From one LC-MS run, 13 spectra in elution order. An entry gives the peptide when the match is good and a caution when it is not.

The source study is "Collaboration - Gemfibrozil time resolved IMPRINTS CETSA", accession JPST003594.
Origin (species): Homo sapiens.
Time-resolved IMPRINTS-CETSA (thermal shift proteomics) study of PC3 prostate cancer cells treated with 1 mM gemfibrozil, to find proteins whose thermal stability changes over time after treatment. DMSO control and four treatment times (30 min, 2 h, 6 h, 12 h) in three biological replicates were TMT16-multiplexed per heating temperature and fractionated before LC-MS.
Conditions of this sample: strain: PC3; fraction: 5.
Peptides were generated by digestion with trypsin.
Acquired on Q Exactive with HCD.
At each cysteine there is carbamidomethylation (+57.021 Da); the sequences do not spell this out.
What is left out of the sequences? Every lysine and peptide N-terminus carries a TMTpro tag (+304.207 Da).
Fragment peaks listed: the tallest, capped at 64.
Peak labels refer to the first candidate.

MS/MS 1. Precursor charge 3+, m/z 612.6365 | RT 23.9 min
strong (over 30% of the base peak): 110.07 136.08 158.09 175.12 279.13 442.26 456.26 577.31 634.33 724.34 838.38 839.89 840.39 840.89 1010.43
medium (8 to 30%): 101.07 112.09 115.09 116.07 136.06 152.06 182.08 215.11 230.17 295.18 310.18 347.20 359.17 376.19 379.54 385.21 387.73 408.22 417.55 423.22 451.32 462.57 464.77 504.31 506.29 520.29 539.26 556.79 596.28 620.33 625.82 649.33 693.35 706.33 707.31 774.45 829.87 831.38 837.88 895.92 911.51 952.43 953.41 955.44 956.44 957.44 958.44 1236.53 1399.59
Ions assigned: immonium Q (101.07); immonium R-NH3 (112.09); immonium Y (136.08); y1-NH3 (158.09); y1 (175.12); y2-NH3 (215.11); y4-NH3 (359.17); y4 (376.19); y5 (539.26); b8²⁺ (556.79); y6 (596.28); b10²⁺ (649.33); y7-H2O (706.33); y7-NH3 (707.31); y7 (724.34); y10 (953.41); y11 (1010.43)
Potential peptides: {"SYSR[Dimethyl]GGGDQGYGSGR": "85%", "something else": "15%"}

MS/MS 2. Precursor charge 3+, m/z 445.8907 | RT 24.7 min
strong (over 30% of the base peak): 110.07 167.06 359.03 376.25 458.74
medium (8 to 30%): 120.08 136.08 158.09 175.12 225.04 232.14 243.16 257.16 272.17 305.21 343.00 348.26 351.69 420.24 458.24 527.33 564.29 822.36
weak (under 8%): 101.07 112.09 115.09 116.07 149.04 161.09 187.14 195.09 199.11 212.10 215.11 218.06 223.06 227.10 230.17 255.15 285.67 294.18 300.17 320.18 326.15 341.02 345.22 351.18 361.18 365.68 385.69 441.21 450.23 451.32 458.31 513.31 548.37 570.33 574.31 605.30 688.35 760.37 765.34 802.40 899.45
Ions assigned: immonium H (110.07); immonium R-NH3 (112.09); immonium F (120.08); y1-NH3 (158.09); y1 (175.12); int(HG) (195.09); int(PE-CO) (199.11); y2-NH3 (215.11); int(GC) (218.06); int(PE) (227.10); y2 (232.14); b2²⁺ (257.16); b3²⁺ (285.67); whole tag (305.21); a1 (348.26); y3 (361.18); b4²⁺ (365.68); b1 (376.25); y4-NH3 (441.21); y4 (458.24); b2 (513.31); b3 (570.33); y5 (605.30); y6 (765.34); y7 (822.36)
Potential peptides: {"AHGCFPEGR via the M+1 peak": "99%"}

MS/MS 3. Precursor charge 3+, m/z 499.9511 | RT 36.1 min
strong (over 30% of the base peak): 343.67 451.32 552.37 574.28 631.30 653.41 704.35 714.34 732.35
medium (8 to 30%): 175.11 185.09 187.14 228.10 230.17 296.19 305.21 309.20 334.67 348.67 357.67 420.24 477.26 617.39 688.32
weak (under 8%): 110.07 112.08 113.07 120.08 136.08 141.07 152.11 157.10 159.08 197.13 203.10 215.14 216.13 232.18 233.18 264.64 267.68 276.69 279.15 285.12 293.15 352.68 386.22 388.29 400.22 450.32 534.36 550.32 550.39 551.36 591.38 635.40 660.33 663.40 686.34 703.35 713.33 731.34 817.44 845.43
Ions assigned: int(GT-H2O) (141.07); int(GT) (159.08); int(TT-CO) (175.11); int(TT-H2O) (185.09); int(TI-CO) (187.14); int(TI-H2O) (197.13); int(TT) (203.10); int(TI) (215.14); y2-H2O²⁺ (267.68); y2²⁺ (276.69); whole tag (305.21); b1 (420.24); y1 (451.32); b2 (477.26); y2-H2O (534.36); y2 (552.37); b3 (574.28); b4 (631.30); y3-H2O (635.40); y3 (653.41); a5 (704.35); b5-H2O (714.34); b5 (732.35); a6 (817.44); b6 (845.43)
Potential peptides: {"DGD[Dehydrated]GTITTK": "90%"}

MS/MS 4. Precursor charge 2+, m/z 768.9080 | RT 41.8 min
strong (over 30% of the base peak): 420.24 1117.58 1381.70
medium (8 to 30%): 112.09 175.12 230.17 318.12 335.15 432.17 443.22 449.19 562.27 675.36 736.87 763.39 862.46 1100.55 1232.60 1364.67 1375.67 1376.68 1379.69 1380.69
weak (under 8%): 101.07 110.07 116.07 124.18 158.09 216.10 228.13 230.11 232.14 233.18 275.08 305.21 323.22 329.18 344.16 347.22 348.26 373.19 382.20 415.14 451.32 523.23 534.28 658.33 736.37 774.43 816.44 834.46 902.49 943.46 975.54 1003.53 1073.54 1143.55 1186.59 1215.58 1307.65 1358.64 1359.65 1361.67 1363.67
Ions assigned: immonium Q (101.07); immonium R-NH3 (112.09); y1-NH3 (158.09); y1 (175.12); int(NT) (216.10); int(QV) (228.13); int(TQ) (230.11); int(NC) (275.08); whole tag (305.21); y2-NH3 (318.12); int(TQV) (329.18); y2 (335.15); int(NTQ) (344.16); b1 (420.24); y3-NH3 (432.17); int(NTQV) (443.22); y3 (449.19); b2 (534.28); y4 (562.27); y5-NH3 (658.33); y5 (675.36); b4 (763.39); y6 (774.43); a5 (834.46); b5 (862.46); y7 (902.49); b6 (975.54); y8 (1003.53); y9-NH3 (1100.55); y9 (1117.58)
Potential peptides: {"N[Deamidated]NTQVLINCR": "99%"}

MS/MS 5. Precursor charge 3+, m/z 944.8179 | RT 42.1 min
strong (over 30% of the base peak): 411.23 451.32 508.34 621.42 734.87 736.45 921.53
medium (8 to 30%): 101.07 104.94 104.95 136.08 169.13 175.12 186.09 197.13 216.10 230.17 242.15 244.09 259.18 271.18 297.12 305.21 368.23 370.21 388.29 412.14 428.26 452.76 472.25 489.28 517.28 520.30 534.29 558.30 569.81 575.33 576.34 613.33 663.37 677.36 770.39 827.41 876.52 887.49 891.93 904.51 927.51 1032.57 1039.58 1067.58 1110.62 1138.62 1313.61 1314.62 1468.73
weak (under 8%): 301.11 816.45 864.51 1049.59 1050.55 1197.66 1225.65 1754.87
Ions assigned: immonium Q (101.07); immonium Y (136.08); int(AN) (186.09); int(SQ) (216.10); int(LGA) (242.15); int(QD) (244.09); int(DAN) (301.11); whole tag (305.21); y1 (451.32); b6²⁺ (452.76); y2 (508.34); b7²⁺ (534.29); b8²⁺ (569.81); b2 (576.34); b9²⁺ (613.33); y3 (621.42); b10²⁺ (677.36); b11²⁺ (734.87); y4 (736.45); b12²⁺ (770.39); b5-NH3 (816.45); b13²⁺ (827.41); y5 (864.51); a6 (876.52); b6-NH3 (887.49); b14²⁺ (891.93); b6 (904.51); y6 (921.53); y7-NH3 (1032.57); a7 (1039.58); y7 (1049.59); b7-NH3 (1050.55); b7 (1067.58); a8 (1110.62); b8 (1138.62); a9 (1197.66); b9 (1225.65); b11 (1468.73)
Potential peptides: {"RDSLGAYASQDANEQGQDLGK via the M+1 peak": "99%"}

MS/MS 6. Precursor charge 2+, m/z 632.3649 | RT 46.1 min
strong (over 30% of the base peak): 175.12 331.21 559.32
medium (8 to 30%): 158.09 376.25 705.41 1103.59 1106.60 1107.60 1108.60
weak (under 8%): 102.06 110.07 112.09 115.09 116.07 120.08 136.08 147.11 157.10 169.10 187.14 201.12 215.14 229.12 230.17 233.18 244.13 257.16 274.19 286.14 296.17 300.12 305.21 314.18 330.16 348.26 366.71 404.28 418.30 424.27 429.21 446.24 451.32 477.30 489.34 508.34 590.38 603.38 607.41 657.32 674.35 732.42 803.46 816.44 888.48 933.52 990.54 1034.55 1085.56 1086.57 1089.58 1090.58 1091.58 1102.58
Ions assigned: immonium R-NH3 (112.09); int(GV) (157.10); y1-NH3 (158.09); y1 (175.12); int(TL-CO) (187.14); int(LD-CO) (201.12); int(TL) (215.14); int(LD) (229.12); y2-NH3 (257.16); y2 (274.19); int(IDG) (286.14); whole tag (305.21); y3-NH3 (314.18); int(TLD) (330.16); y3 (331.21); a1 (348.26); b1 (376.25); y4-NH3 (429.21); y4 (446.24); b2 (477.30); y5 (559.32); b3 (590.38); y6-NH3 (657.32); y6 (674.35); b4 (705.41); y8 (888.48); b6 (933.52); b7 (990.54)
Potential peptides: {"ATLDIDGVR": "99%"}

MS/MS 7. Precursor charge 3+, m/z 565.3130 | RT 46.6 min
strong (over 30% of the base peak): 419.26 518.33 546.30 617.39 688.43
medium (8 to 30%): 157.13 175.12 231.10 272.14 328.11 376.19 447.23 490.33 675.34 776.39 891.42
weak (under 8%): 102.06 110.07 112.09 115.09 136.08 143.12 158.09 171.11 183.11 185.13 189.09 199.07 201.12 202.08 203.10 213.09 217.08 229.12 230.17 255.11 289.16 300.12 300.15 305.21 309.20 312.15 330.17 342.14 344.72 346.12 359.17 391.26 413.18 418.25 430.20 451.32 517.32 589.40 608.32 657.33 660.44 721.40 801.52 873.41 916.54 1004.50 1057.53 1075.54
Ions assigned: immonium E (102.06); immonium R-NH3 (112.09); int(VA-CO) (143.12); int(AL-CO) (157.13); y1-NH3 (158.09); int(VA) (171.11); y1 (175.12); int(AL) (185.13); int(DT-CO) (189.09); int(DT-H2O) (199.07); int(LD-CO) (201.12); int(SN) (202.08); int(TE-CO) (203.10); int(TE-H2O) (213.09); int(DT) (217.08); int(LD) (229.12); int(TE) (231.10); y2-NH3 (272.14); y2 (289.16); int(ALD) (300.15); whole tag (305.21); int(LDT-H2O) (312.15); int(DTE-H2O) (328.11); int(LDT) (330.17); int(DTE) (346.12); y3-NH3 (359.17); y3 (376.19); a1 (391.26); b1 (419.26); y4-NH3 (430.20); y4 (447.23); a2 (490.33); b2 (518.33); y5 (546.30); a3 (589.40); b3 (617.39); y6-H2O (657.33); a4 (660.44); y6 (675.34); b4 (688.43); y7 (776.39); b5 (801.52); y8-H2O (873.41); y8 (891.42); b6 (916.54); y9 (1004.50); y10-H2O (1057.53); y10 (1075.54)
Potential peptides: {"NVVALDTEVASNR via the M+2 peak": "99%"}

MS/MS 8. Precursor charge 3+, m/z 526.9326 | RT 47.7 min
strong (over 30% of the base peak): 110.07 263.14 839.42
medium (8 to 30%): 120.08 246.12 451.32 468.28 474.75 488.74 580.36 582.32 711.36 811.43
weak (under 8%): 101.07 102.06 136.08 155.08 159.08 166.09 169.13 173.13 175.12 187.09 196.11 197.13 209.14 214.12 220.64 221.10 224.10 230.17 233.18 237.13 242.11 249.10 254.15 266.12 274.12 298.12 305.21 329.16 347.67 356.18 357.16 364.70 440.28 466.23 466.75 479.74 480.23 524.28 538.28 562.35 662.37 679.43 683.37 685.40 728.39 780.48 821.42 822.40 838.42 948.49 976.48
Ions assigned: immonium Q (101.07); immonium E (102.06); immonium H (110.07); immonium F (120.08); immonium Y (136.08); int(PG) (155.08); y1 (166.09); int(VP-CO) (169.13); int(VP) (197.13); int(HV-CO) (209.14); int(PGS-H2O) (224.10); int(HV) (237.13); int(PGS) (242.11); int(VPG) (254.15); y2 (263.14); int(QH) (266.12); whole tag (305.21); a1 (440.28); b1 (468.28); b5-H2O²⁺ (479.74); b5-NH3²⁺ (480.23); b5²⁺ (488.74); b6²⁺ (538.28); b2 (582.32); a3 (683.37); b3 (711.36); a4 (811.43); b4-H2O (821.42); b4-NH3 (822.40); b4 (839.42); a5 (948.49); b5 (976.48)
Potential peptides: {"YNEQHVPGSPF": "99%"}

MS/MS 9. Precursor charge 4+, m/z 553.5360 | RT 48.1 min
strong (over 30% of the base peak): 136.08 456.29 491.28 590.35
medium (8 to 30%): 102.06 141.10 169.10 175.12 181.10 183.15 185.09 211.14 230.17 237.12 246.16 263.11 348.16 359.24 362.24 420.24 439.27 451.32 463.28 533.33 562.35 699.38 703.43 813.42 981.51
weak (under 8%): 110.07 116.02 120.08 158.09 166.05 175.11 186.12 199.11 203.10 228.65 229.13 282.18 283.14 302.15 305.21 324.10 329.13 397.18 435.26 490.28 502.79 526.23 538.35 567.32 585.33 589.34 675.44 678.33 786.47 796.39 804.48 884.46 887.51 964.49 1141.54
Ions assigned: immonium E (102.06); immonium Y (136.08); int(PA-CO) (141.10); y1-NH3 (158.09); int(PA) (169.10); int(TT-CO) (175.11); y1 (175.12); int(PI-CO) (183.15); int(TT-H2O) (185.09); int(TT) (203.10); int(PI) (211.14); y4²⁺ (228.65); y2-NH3 (229.13); y2 (246.16); int(PIA) (282.18); int(PAN) (283.14); whole tag (305.21); int(YC) (324.10); int(CPA) (329.13); y3 (359.24); b1 (362.24); int(PANN) (397.18); y4-NH3 (439.27); y4 (456.29); a2 (463.28); b2 (491.28); int(PANNE) (526.23); a3 (562.35); y5-H2O (567.32); y5 (585.33); b3 (590.35); a4 (675.44); y6 (699.38); b4 (703.43); b5-H2O (786.47); y7-NH3 (796.39); b5 (804.48); y7 (813.42); y8 (884.46); b6-H2O (887.51); y9-NH3 (964.49); y9 (981.51); y10 (1141.54)
Potential peptides: {"GEVITTYCPANNEPIAR via the M+2 peak": "99%"}

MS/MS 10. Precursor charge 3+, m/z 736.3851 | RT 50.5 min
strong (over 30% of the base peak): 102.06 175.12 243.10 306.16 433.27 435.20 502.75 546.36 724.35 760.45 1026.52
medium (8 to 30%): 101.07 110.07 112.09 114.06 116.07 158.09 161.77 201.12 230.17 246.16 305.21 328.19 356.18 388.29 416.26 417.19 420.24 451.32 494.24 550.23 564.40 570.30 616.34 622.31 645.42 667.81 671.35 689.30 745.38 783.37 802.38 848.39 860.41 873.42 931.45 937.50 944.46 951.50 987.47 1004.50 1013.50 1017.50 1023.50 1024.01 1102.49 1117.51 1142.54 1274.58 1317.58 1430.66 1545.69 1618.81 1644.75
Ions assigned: immonium Q (101.07); immonium E (102.06); immonium R-NH3 (112.09); y1-NH3 (158.09); y1 (175.12); int(IS) (201.12); whole tag (305.21); y2 (306.16); int(LVD) (328.19); y3-H2O (417.19); b1 (433.27); y3 (435.20); y8-NH3²⁺ (494.24); y8²⁺ (502.75); b2 (546.36); y4 (550.23); b3 (645.42); y11²⁺ (667.81); y5-NH3 (689.30); y12²⁺ (724.35); b4 (760.45); y6-NH3 (802.38); y7-NH3 (873.42); b14²⁺ (951.50); y8-NH3 (987.47); y8 (1004.50); y9-NH3 (1102.49); y11-NH3 (1317.58); y12-NH3 (1430.66); y13-NH3 (1545.69); y14-NH3 (1644.75)
Potential peptides: {"QLVDISQDNALRDEMR": "99%"}

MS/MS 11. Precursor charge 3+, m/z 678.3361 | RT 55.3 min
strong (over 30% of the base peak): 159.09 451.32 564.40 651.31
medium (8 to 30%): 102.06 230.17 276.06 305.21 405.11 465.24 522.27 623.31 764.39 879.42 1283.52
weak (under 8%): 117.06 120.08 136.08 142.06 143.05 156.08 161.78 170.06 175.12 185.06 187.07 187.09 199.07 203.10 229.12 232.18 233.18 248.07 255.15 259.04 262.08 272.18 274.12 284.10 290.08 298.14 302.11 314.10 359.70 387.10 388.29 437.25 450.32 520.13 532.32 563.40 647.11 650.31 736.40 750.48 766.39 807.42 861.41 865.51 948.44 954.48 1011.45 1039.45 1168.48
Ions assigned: immonium E (102.06); immonium W (159.09); int(GE) (187.07); int(ID) (229.12); int(DC-CO) (248.07); int(CE-CO) (262.08); int(DW-CO) (274.12); int(DC) (276.06); int(CE) (290.08); int(DW) (302.11); whole tag (305.21); int(DCE-H2O) (387.10); int(DCE) (405.11); a1 (437.25); y1 (451.32); b1 (465.24); int(DCED) (520.13); b2 (522.27); y2 (564.40); a3 (623.31); b3 (651.31); a4 (736.40); y3 (750.48); b4 (764.39); b5-H2O (861.41); y4 (865.51); b5 (879.42); a6 (1011.45); b6 (1039.45); b7 (1168.48); b8 (1283.52)
Potential peptides: {"CGEIDCEDWIK": "99%"}

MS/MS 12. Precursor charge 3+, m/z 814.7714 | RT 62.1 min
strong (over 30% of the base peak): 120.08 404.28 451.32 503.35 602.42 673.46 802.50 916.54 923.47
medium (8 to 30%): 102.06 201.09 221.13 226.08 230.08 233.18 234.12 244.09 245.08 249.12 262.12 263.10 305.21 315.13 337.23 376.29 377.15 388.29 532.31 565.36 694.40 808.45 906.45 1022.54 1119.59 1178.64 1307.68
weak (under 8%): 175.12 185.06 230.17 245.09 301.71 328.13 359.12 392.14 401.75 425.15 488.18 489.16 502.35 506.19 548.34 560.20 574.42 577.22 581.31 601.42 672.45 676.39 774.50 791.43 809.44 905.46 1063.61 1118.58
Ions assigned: immonium E (102.06); immonium F (120.08); int(AE) (201.09); int(EN-H2O) (226.08); int(N[Deamidated]N) (230.08); int(NF-CO) (234.12); int(EN) (244.09); int(DE) (245.08); int(NF) (262.12); int(FD) (263.10); whole tag (305.21); int(AEN) (315.13); int(N[Deamidated]NE) (359.12); a1 (376.29); int(NFD) (377.15); int(FDE) (392.14); b1 (404.28); y1 (451.32); b2 (503.35); int(ENFD) (506.19); y2-NH3 (548.34); y2 (565.36); a3 (574.42); b3 (602.42); b4 (673.46); y3-H2O (676.39); y3 (694.40); a5 (774.50); b5 (802.50); y4 (808.45); y5-H2O (905.46); y5-NH3 (906.45); b6 (916.54); y5 (923.47); y6 (1022.54); b7 (1063.61); b8 (1178.64); b9 (1307.68)
Potential peptides: {"VVVAENFDEIVN[Deamidated]NENK": "80%", "VVVAENFDEIVNN[Deamidated]ENK": "20%"}

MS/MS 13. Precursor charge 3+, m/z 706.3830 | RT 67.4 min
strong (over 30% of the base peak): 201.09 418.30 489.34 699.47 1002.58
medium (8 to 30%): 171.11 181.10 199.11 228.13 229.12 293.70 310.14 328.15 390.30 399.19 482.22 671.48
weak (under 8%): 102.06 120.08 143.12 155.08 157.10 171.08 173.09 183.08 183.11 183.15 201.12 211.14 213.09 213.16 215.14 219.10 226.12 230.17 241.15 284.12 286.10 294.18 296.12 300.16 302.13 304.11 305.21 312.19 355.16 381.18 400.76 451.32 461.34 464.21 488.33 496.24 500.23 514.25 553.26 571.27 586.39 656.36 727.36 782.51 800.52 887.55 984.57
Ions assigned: immonium E (102.06); int(AV-CO) (143.12); int(AT-H2O) (155.08); int(VG) (157.10); int(AV) (171.11); int(AT) (173.09); int(PT-H2O) (181.10); int(PI-CO) (183.15); int(PT) (199.11); y2-H2O (201.09); int(VE-CO) (201.12); int(PI) (211.14); int(DP) (213.09); int(IT) (215.14); y2 (219.10); int(AVG) (228.13); int(VE) (229.12); int(TEA-H2O) (284.12); int(TSD-H2O) (286.10); int(PIT-H2O) (294.18); y3-H2O (300.16); int(TEA) (302.13); int(TSD) (304.11); whole tag (305.21); int(PTE-H2O) (310.14); int(PIT) (312.19); int(PTE) (328.15); a1 (390.30); int(PTEA) (399.19); b1 (418.30); a2 (461.34); b2 (489.34); int(PTEAT) (500.23); int(PITSD) (514.25); int(PTEATA) (571.27); b3 (586.39); a4 (671.48); b4 (699.47); b5-H2O (782.51); b5 (800.52); b6 (887.55); b7-H2O (984.57); b7 (1002.58)
Potential peptides: {"LAPITSDPTEATAVGAVEA": "90%"}